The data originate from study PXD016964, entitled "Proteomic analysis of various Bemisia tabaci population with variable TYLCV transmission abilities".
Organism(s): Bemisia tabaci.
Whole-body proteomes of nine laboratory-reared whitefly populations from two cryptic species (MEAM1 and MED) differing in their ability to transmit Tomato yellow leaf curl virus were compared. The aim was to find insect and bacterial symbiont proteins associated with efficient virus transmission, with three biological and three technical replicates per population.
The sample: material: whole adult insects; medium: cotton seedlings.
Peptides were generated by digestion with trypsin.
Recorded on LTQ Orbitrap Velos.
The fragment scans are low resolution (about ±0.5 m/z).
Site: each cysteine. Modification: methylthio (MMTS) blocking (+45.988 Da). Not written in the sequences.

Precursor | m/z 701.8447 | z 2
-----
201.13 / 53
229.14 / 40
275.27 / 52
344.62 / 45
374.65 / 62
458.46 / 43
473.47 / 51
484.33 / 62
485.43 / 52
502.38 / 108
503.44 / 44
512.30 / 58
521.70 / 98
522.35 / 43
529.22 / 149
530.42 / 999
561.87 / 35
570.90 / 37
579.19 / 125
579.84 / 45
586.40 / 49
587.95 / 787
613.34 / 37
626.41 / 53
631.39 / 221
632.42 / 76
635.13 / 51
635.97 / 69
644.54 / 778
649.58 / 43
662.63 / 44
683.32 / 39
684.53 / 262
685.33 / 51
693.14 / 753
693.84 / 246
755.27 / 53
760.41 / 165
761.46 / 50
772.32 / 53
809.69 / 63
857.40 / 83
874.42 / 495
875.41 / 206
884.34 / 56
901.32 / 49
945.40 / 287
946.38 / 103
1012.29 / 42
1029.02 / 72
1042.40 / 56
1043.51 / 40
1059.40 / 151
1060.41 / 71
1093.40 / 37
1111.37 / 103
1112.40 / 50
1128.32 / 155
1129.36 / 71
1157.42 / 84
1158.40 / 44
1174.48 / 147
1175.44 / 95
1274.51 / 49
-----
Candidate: DLDNANEEQVKK (confidence 99%)
Mods: none
Molecular formula: C57H95N17O24
Theoretical neutral mass: 1401.6736 Da
Protein: Troponin I (BEMITA_LOCUS4324, A0A9P0CE93)
Organism: Bemisia tabaci
Order taken from the database: Q9-V10
Fragment annotation: {"201.13": "a2", "229.14": "b2", "275.27": "y2", "484.33": "y4-H2O", "502.38": "y4", "503.44": "y4 isotope", "512.30": "b5-NH3", "529.22": "b5", "530.42": "y9++", "587.95": "y10++", "613.34": "y5-H2O", "631.39": "y5", "632.42": "y5 isotope", "644.54": "y11++", "693.14": "precursor-H2O++", "755.27": "b7-NH3", "760.41": "y6", "761.46": "y6 isotope", "772.32": "b7", "857.40": "y7-NH3", "874.42": "y7", "875.41": "y7 isotope", "884.34": "b8-NH3", "901.32": "b8", "945.40": "y8", "946.38": "y8 isotope", "1012.29": "b9-NH3", "1042.40": "y9-NH3", "1043.51": "y9-NH3 isotope", "1059.40": "y9", "1060.41": "y9 isotope", "1111.37": "b10-NH3", "1112.40": "b10-NH3 isotope", "1128.32": "b10", "1129.36": "b10 isotope", "1157.42": "y10-NH3", "1158.40": "y10-NH3 isotope", "1174.48": "y10", "1175.44": "y10 isotope"}